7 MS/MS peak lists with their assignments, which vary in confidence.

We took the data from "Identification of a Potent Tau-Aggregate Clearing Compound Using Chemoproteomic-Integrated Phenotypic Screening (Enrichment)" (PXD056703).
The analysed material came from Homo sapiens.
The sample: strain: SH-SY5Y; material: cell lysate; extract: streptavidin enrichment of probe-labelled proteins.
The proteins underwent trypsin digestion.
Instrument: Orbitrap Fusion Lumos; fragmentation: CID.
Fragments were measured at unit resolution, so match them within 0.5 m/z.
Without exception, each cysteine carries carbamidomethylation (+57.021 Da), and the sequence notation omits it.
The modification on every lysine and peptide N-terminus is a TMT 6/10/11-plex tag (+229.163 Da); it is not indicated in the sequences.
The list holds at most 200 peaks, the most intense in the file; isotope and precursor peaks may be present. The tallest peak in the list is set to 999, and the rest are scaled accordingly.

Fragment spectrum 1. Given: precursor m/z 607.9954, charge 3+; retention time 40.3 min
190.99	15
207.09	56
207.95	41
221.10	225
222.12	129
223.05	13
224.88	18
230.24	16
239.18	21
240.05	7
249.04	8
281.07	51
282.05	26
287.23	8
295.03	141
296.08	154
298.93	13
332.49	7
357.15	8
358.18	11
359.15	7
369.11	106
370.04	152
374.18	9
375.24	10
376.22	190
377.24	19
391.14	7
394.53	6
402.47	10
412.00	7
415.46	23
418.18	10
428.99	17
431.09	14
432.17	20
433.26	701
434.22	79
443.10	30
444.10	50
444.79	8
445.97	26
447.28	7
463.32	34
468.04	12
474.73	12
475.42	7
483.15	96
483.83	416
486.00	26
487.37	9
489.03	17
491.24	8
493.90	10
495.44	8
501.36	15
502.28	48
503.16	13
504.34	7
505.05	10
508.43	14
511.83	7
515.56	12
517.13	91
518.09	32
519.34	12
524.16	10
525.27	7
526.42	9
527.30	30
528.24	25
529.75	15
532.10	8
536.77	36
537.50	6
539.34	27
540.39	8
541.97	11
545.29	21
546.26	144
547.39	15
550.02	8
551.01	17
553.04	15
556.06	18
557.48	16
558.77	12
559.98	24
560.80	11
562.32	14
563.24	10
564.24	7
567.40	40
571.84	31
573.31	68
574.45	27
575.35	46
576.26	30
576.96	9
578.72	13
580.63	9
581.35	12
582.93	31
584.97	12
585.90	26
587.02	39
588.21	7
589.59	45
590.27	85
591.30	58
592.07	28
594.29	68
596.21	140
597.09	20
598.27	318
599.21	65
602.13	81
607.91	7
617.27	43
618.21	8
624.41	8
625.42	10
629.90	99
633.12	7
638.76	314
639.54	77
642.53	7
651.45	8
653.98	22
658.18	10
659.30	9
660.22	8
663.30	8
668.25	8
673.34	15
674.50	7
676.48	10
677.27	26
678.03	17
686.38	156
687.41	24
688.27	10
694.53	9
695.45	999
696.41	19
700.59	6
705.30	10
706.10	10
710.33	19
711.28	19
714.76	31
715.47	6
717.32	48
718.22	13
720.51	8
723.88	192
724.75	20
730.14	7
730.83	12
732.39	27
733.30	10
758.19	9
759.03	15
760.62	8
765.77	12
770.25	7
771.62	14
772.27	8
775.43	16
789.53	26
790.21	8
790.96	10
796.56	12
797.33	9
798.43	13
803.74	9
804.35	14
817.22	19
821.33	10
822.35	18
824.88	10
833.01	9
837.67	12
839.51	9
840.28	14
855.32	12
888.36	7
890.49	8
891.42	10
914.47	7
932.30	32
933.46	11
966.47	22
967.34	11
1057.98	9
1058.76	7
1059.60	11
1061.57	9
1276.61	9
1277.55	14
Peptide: GSGAAGSSQTGDALGK
Estimated confidence: 99%
Modifications: only the fixed ones
Monoisotopic mass: 1820.9634 Da
Bonds covered: 8 of 15
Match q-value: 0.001
Neutral mass: 1820.964 Da
Residues whose order the peaks leave open: G1-A4, G6-S7, S8-T10, D12-A13
Peaks accounted for: {"376.22": "y1", "433.26": "y2", "546.26": "y3", "732.39": "y5", "789.53": "y6", "502.28": "b4", "573.31": "b5", "717.32": "b7", "517.13": "b10^2", "638.76": "b13^2", "695.45": "b14^2", "723.88": "b15^2", "629.90": "b13-H2O^2", "686.38": "b14-H2O^2", "714.76": "b15-H2O^2", "602.13": "prec-H2O^3", "377.24": "y1 M+1", "434.22": "y2 M+1", "503.16": "b4 M+1", "547.39": "y3 M+1", "574.45": "b5 M+1", "718.22": "b7 M+1", "733.30": "y5 M+1"}

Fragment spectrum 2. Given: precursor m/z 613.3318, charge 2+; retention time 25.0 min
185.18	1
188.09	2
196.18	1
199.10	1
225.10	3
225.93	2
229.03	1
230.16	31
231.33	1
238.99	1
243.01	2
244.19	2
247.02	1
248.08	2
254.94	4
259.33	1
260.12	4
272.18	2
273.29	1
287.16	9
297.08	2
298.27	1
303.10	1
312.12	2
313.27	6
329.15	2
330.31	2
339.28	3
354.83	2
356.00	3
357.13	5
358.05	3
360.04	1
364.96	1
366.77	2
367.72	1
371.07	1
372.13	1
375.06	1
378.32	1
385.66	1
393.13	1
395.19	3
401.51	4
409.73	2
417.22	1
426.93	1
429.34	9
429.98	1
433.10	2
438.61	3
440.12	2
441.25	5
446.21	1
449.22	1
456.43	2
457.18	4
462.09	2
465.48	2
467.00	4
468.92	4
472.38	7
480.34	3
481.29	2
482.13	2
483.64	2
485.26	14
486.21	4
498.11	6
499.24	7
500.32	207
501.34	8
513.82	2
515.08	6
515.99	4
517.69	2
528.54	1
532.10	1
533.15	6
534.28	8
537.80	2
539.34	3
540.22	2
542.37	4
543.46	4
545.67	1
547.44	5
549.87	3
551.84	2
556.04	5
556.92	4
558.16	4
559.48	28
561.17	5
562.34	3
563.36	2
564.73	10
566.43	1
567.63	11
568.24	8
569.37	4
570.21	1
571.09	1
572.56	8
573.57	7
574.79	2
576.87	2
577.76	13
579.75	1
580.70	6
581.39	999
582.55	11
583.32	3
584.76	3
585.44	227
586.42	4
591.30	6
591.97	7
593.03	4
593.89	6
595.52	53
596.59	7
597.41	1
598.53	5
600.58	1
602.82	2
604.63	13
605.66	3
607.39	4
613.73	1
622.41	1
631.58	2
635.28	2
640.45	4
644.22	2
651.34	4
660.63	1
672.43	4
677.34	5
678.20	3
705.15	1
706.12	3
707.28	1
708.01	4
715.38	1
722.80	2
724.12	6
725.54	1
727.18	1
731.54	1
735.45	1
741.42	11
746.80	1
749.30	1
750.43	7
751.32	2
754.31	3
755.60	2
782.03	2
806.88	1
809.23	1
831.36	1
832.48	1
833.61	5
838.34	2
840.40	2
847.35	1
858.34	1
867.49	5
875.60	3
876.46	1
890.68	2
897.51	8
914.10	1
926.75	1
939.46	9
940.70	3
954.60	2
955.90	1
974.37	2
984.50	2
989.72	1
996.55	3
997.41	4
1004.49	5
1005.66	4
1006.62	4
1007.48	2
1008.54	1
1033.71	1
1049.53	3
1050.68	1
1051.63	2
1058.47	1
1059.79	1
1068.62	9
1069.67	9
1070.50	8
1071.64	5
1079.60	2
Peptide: GPTPPAM[Oxidation]GPR
Estimated confidence: 60%
Neutral mass: 1224.649 Da
Peaks accounted for: none made

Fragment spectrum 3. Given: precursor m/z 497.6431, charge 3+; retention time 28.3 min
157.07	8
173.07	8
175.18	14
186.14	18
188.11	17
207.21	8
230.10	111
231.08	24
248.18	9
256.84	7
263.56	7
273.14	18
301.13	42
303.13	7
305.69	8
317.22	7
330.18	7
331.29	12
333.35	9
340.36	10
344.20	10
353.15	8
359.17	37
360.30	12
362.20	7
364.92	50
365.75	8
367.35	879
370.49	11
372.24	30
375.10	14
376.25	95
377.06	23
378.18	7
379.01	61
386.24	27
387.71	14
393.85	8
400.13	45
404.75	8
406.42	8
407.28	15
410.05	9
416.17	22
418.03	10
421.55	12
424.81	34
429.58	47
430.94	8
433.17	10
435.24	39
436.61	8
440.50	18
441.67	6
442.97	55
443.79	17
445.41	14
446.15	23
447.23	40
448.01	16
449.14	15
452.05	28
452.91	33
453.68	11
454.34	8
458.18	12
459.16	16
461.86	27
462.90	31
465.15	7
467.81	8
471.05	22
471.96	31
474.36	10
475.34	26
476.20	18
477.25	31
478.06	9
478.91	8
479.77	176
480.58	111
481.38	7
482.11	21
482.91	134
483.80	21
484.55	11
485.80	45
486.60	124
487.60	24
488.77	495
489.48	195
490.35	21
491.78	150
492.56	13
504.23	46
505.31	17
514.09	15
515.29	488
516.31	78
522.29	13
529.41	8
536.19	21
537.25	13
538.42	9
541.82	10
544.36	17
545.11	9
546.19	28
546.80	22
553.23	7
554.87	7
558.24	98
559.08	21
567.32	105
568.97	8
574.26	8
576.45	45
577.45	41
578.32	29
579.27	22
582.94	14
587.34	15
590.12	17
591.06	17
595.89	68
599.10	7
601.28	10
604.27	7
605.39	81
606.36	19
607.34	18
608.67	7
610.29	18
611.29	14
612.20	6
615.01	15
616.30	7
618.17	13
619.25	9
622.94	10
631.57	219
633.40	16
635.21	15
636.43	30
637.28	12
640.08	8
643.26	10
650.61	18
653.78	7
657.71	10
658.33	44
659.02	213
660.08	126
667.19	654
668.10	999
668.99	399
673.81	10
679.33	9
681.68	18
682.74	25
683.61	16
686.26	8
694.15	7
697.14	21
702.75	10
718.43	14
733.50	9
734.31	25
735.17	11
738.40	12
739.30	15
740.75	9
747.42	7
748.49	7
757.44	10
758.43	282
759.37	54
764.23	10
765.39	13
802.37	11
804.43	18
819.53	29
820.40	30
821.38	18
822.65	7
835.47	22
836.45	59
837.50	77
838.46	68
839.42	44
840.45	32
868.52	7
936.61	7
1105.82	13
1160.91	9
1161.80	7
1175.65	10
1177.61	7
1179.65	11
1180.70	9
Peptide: AVKENDK
Estimated confidence: 98%
Modifications: only the fixed ones
Monoisotopic mass: 1489.9073 Da
Bonds covered: 4 of 6
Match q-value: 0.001
Neutral mass: 1489.907 Da
Residues whose order the peaks leave open: V2-K3, N5-D6
Peaks accounted for: {"376.25": "y1", "605.39": "y3", "734.31": "y4", "367.35": "y4^2", "595.89": "y6^2", "301.13": "b1", "558.24": "b6^2", "372.24": "a2", "377.06": "y1 M+1", "606.36": "y3 M+1", "735.17": "y4 M+1"}

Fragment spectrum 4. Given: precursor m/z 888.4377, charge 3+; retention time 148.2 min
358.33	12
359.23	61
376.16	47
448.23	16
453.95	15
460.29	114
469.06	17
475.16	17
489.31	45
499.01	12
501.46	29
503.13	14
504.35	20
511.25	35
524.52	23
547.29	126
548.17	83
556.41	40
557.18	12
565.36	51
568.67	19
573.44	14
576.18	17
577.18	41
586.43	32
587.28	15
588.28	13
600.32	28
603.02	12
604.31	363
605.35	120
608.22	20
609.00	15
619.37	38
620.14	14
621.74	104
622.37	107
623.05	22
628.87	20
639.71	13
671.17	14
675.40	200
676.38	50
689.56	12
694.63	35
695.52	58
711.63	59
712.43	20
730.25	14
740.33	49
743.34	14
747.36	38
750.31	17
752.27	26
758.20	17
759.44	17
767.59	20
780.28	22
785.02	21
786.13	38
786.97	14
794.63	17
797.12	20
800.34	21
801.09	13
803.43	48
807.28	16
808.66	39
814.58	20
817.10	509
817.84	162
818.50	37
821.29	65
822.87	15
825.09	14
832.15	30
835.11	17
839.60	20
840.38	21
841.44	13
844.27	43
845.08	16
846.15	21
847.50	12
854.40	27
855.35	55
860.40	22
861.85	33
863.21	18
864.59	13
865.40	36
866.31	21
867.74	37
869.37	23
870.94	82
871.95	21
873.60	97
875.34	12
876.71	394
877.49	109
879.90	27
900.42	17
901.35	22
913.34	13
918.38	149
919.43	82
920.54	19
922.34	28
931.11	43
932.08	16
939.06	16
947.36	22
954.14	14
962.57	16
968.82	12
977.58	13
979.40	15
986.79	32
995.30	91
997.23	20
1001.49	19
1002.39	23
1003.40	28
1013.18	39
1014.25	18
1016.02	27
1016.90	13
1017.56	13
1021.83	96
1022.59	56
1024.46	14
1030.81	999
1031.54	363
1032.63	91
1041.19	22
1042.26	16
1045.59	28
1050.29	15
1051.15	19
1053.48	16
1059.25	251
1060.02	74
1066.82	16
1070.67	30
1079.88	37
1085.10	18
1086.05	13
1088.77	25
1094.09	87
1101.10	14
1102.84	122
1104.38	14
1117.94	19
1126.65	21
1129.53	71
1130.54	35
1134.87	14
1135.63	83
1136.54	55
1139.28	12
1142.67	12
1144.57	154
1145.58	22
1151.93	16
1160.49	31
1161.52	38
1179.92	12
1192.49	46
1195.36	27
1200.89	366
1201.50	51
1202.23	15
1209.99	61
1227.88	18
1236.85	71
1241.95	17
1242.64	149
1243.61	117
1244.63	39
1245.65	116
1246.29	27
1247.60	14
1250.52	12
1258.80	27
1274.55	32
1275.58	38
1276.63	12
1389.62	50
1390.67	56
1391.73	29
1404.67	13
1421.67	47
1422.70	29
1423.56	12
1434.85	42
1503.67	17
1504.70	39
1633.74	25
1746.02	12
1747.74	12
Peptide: AFEYNM[Oxidation]QIFNELDQAGSTLAR
Estimated confidence: 99%
Modifications: oxidation on M6
Monoisotopic mass: 2662.2900 Da
Bonds covered: 14 of 20
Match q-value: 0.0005
Neutral mass: 2662.291 Da
Residues whose order the peaks leave open: A1-Y4, M6-Q7, L19-R21
Peaks accounted for: {"359.23": "y3", "460.29": "y4", "547.29": "y5", "604.31": "y6", "675.40": "y7", "803.43": "y8", "918.38": "y9", "1031.54": "y10", "1160.49": "y11", "1274.55": "y12", "1421.67": "y13", "740.33": "b4", "854.40": "b5", "1129.53": "b7", "1242.64": "b8", "621.74": "b8^2", "1389.62": "b9", "817.10": "b11^2", "873.60": "b12^2", "995.30": "b14^2", "1030.81": "b15^2", "1059.25": "b16^2", "1102.84": "b17^2", "1200.89": "b19-H2O^2", "605.35": "y6 M+1", "676.38": "y7 M+1", "919.43": "y9 M+1", "1032.63": "y10 M+1", "1130.54": "b7 M+1", "1243.61": "b8 M+1", "1422.70": "y13 M+1"}

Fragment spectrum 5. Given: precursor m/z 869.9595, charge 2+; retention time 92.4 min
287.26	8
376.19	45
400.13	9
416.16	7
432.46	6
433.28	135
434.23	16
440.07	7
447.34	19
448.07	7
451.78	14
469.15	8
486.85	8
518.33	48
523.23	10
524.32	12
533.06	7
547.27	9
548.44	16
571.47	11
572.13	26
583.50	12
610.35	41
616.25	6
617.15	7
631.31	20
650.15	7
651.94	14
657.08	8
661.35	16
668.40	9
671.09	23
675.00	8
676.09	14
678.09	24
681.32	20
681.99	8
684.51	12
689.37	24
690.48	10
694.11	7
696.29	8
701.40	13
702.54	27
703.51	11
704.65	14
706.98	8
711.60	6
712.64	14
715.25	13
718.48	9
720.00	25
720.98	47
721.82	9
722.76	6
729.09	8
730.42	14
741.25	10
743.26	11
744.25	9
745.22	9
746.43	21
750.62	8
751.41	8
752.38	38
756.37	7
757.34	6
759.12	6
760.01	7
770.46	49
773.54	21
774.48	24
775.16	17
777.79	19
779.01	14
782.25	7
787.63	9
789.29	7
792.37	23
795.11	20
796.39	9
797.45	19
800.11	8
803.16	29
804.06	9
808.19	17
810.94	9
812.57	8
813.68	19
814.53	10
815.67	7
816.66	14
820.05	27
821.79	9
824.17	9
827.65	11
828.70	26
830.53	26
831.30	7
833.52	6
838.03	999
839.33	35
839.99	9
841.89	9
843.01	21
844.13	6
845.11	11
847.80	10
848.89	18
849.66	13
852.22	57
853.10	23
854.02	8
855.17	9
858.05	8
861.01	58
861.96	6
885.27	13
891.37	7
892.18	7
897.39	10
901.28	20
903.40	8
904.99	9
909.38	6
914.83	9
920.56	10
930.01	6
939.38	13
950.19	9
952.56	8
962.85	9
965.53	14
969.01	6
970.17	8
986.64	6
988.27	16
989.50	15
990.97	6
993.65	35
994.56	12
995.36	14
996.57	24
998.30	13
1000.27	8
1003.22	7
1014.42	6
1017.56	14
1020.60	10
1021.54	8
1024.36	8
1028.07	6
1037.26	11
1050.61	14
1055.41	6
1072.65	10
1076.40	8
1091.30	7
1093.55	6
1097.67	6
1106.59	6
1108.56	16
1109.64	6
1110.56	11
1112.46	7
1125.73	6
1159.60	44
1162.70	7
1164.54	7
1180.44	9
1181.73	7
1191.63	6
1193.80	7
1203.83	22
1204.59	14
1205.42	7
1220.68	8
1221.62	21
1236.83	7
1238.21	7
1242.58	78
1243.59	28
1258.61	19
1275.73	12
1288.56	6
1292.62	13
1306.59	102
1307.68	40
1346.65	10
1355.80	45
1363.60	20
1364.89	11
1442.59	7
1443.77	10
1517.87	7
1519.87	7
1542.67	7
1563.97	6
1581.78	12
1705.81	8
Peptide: GICEM[Oxidation]ELLDGK
Estimated confidence: 90%
Modifications: oxidation on M5
Monoisotopic mass: 1737.9047 Da
Bonds covered: 4 of 10
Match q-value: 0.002
Neutral mass: 1737.904 Da
Residues whose order the peaks leave open: G1-E4, M5-E6, L7-D9
Peaks accounted for: {"376.19": "y1", "433.28": "y2", "774.48": "y5", "689.37": "b4", "1306.59": "b9", "1363.60": "b10", "861.01": "prec-H2O^2", "434.23": "y2 M+1", "690.48": "b4 M+1", "1307.68": "b9 M+1"}

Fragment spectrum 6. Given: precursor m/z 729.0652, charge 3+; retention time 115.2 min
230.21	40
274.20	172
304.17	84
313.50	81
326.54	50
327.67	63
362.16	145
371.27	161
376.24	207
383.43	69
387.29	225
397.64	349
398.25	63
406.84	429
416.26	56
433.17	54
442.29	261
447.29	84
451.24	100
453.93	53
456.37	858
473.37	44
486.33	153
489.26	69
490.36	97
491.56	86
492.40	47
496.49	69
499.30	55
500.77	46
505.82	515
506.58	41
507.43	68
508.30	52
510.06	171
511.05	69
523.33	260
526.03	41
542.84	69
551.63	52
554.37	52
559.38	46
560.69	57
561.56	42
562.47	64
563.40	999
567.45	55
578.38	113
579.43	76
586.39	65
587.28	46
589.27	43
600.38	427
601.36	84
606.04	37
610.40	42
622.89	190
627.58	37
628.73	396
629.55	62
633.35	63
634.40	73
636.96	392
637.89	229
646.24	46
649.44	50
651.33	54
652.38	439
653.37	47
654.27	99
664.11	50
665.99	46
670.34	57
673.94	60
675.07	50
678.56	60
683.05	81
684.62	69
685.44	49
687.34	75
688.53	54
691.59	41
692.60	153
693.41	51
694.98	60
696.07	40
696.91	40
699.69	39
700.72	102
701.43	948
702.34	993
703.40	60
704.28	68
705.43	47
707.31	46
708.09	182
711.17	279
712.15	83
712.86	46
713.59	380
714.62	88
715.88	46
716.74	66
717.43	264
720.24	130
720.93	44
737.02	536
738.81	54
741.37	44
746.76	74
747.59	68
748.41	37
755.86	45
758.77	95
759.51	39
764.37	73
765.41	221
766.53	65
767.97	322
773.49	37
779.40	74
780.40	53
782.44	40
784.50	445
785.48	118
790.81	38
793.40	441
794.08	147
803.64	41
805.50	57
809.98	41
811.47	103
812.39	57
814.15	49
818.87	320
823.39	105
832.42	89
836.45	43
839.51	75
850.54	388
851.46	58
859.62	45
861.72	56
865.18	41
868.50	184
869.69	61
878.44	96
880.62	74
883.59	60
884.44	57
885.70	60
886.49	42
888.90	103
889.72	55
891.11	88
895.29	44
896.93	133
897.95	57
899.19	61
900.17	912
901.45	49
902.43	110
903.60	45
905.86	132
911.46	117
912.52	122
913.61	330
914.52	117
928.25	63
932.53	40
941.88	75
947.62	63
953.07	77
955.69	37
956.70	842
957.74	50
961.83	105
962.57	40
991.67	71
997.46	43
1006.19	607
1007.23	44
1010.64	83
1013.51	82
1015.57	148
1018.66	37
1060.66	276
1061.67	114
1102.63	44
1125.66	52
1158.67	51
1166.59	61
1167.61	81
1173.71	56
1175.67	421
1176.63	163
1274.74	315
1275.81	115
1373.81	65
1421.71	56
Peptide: GETHSAVVDFEALNVIVR
Estimated confidence: 99%
Modifications: only the fixed ones
Monoisotopic mass: 2184.1742 Da
Bonds covered: 15 of 17
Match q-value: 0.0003
Neutral mass: 2184.174 Da
Residues whose order the peaks leave open: G1-E2, T3-H4
Peaks accounted for: {"274.20": "y2", "387.29": "y3", "486.33": "y4", "600.38": "y5", "713.59": "y6", "784.50": "y7", "913.61": "y8", "1060.66": "y9", "1175.67": "y10", "1274.74": "y11", "1373.81": "y12", "416.26": "b2", "654.27": "b4", "741.37": "b5", "371.27": "b5^2", "406.84": "b6^2", "911.46": "b7", "456.37": "b7^2", "1010.64": "b8", "505.82": "b8^2", "1125.66": "b9", "563.40": "b9^2", "636.96": "b10^2", "701.43": "b11^2", "737.02": "b12^2", "793.40": "b13^2", "850.54": "b14^2", "900.17": "b15^2", "956.70": "b16^2", "1006.19": "b17^2", "499.30": "b3-H2O", "692.60": "b11-H2O^2", "891.11": "b15-H2O^2", "489.26": "a3", "601.36": "y5 M+1", "714.62": "y6 M+1", "785.48": "y7 M+1", "914.52": "y8 M+1", "1061.67": "y9 M+1", "1176.63": "y10 M+1", "1275.81": "y11 M+1"}

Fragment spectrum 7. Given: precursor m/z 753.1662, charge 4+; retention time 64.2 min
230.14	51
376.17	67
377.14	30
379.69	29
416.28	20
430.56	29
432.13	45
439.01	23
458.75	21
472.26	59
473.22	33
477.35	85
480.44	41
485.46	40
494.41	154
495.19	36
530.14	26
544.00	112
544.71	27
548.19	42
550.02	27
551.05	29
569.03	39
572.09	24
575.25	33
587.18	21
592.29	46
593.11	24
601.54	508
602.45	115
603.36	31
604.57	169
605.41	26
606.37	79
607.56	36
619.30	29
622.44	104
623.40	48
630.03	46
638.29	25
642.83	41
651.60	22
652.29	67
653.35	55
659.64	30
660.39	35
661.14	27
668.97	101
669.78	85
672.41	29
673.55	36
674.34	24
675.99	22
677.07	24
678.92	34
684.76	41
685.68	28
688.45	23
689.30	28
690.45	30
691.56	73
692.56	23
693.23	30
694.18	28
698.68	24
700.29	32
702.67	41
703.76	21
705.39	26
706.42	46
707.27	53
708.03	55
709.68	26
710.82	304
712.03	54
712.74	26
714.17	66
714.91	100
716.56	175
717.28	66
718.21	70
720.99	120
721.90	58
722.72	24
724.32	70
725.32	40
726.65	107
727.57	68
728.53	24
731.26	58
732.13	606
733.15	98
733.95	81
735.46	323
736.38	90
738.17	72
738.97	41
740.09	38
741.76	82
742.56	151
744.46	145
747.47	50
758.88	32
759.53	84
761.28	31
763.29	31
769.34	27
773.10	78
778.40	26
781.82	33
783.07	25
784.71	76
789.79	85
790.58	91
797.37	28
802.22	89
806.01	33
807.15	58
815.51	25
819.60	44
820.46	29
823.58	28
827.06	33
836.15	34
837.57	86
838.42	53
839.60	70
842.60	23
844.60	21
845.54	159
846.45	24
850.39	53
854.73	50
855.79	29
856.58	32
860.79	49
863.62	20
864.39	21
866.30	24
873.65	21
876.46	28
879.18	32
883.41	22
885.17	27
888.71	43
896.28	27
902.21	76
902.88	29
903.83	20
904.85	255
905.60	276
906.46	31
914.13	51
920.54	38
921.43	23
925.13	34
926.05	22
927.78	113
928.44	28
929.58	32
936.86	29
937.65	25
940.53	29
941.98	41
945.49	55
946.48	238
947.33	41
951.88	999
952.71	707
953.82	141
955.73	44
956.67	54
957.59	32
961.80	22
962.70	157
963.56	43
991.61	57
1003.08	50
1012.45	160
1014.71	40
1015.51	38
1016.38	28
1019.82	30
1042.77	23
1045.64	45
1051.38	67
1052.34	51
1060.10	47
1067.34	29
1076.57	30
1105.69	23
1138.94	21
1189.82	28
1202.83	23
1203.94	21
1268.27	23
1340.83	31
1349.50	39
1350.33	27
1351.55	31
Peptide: GKGGTQVDTEIEEKDEETK
Estimated confidence: 99%
Modifications: only the fixed ones
Monoisotopic mass: 3008.6325 Da
Bonds covered: 10 of 18
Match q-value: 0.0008
Neutral mass: 3008.636 Da
Residues whose order the peaks leave open: G1-Q6, T9-E10, I11-E12, T18-K19
Peaks accounted for: {"477.35": "y2", "606.37": "y3", "735.46": "y4", "850.39": "y5", "604.57": "y6^2", "668.97": "y7^2", "904.85": "y11^2", "962.70": "y12^2", "1012.45": "y13^2", "494.41": "b6^2", "544.00": "b7^2", "601.54": "b8^2", "716.56": "b10^2", "837.57": "b12^2", "720.99": "b14^3", "802.22": "b16^3", "789.79": "y9^2 or y17^3", "845.54": "y10-H2O^2 or b17^3", "607.56": "y3 M+1", "736.38": "y4 M+1"}